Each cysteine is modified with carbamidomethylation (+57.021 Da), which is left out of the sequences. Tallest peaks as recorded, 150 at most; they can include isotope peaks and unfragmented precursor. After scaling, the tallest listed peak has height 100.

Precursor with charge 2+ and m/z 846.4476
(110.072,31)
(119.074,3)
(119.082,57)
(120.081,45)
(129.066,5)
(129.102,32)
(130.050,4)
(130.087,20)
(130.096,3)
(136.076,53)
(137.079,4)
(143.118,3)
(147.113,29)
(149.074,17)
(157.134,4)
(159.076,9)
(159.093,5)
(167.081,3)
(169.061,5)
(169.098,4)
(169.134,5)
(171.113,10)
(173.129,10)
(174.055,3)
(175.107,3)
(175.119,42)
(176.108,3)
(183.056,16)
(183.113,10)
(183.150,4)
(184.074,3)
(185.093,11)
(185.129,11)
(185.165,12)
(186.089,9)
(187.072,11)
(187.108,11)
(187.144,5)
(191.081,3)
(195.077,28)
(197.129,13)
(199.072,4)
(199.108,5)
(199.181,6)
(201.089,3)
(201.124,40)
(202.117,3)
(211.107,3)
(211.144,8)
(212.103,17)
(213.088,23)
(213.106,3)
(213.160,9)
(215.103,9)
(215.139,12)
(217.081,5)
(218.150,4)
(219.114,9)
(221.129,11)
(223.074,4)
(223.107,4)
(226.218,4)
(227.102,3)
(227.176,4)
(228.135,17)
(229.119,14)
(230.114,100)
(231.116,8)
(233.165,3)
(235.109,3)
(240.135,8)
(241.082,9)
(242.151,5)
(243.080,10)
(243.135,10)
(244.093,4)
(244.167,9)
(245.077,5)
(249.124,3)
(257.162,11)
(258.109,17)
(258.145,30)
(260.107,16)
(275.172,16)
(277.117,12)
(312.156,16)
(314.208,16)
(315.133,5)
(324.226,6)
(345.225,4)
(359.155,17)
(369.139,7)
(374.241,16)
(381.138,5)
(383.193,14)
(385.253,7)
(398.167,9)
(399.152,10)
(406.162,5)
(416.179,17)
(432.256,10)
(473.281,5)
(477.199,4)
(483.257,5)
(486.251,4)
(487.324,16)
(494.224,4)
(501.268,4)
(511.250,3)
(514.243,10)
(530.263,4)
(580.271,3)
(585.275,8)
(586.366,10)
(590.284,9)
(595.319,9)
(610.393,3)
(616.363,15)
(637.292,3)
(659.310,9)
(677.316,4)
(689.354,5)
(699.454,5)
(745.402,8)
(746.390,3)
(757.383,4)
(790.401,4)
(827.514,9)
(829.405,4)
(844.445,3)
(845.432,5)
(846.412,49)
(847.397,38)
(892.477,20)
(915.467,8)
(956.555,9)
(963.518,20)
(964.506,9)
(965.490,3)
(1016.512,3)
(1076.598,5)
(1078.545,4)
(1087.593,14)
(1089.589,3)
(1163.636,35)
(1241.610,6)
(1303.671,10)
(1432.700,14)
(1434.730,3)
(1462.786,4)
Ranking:
- TQEGISLAFEELVQK (0.99)
Molecular formula: C75H122N18O26
Theoretical neutral mass: 1690.8778 Da
Precursor mass error: +1.7 ppm
Explained intensity: 34%
Bonds covered: 13 of 14
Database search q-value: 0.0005
Precursor neutral mass: 1690.881 Da
Fragment annotation: 230.11: b2; 120.08: Imm-F; 1163.64: y10; 129.10: y1-18; 258.15: y2-17; 147.11: y1; 213.09: b2-17; 892.48: y7; 963.52: y8; 130.09: y1-17; 212.10: b2-18; 416.18: b4; 359.16: b3; 314.21: int ISL; 487.32: y4; 374.24: y3; 275.17: y2; 616.36: y5; 257.16: y2-18; 399.15: b4-17; 398.17: b4-18; 745.40: y6; 231.12: b2 iso1; 1076.60: y9; 406.16: int FEE; 315.13: int QEG; 477.20: int AFEE; 1462.79: y13; 202.12: a2; 213.11: b2-18 iso1; 511.25: b5-18

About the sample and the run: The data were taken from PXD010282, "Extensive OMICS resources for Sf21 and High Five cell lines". Species listed for the study: Spodoptera frugiperda and Trichoplusia ni. Sample details: strain: Sf21; material: cells; extract: tryptic peptides, high pH reversed-phase prefractionated; method: MaxQuant Andromeda peak list, HCD FTMS. The proteins were cleaved with trypsin. The peak lists were processed by MaxQuant, which moves fragments of known charge to their 1+ m/z.